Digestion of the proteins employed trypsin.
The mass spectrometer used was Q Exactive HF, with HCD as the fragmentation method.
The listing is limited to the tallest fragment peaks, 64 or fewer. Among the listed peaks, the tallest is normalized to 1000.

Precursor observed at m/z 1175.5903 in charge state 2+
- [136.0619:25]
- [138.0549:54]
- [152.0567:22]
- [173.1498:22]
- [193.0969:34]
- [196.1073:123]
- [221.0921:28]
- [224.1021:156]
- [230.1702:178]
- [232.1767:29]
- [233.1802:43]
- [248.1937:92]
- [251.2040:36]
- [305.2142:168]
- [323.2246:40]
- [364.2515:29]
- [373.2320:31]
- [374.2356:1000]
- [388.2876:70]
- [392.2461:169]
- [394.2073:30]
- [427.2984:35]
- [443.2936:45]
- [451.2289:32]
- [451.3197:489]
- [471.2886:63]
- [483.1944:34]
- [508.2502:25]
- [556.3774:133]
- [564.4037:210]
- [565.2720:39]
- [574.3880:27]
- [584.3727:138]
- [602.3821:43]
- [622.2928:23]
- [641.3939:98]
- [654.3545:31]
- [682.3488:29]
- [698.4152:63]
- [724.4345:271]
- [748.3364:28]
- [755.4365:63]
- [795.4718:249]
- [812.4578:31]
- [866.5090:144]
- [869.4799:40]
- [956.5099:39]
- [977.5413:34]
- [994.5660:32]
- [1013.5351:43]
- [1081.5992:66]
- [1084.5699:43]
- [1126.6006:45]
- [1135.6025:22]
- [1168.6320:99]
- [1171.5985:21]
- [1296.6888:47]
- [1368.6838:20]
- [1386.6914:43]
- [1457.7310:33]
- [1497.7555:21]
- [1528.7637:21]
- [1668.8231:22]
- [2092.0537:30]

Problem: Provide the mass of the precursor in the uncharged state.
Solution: The calculation (m/z − 1.00728) × 2 returns 2349.166 Da.

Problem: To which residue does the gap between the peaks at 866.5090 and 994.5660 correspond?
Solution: The step is 128.0570; glutamine (Q) has residue mass 128.0586 and matches it.

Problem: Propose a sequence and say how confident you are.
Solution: [TMTpro]-S[Phospho]PLGGGGGSGASSQAAC[Carbamidomethyl]LK[TMTpro]
How sure: 0.99

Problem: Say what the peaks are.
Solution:
intact tag	305.2142
y1	451.3197
b2-H3PO4	471.2886
y2	564.4037
b3-H3PO4	584.3727
b4-H3PO4	641.3939
a3	654.3545
b3	682.3488
b5-H3PO4	698.4152
y3	724.4345
b6-H3PO4	755.4365
y4	795.4718
b7-H3PO4	812.4578
y5	866.5090
b8-H3PO4	869.4799
b9-H3PO4	956.5099
y6-NH3	977.5413
y6	994.5660
b10-H3PO4	1013.5351
y7	1081.5992
b11-H3PO4	1084.5699
precursor-H3PO4++	1126.6006
y8	1168.6320
b12-H3PO4	1171.5985
y10	1296.6888
b14-H3PO4	1386.6914
b15-H3PO4	1457.7310
y13	1497.7555
b16-H3PO4	1528.7637
y16	1668.8231

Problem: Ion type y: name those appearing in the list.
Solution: y1, y2, y3, y4, y5, y6, y7, y8, y10, y13 and y16.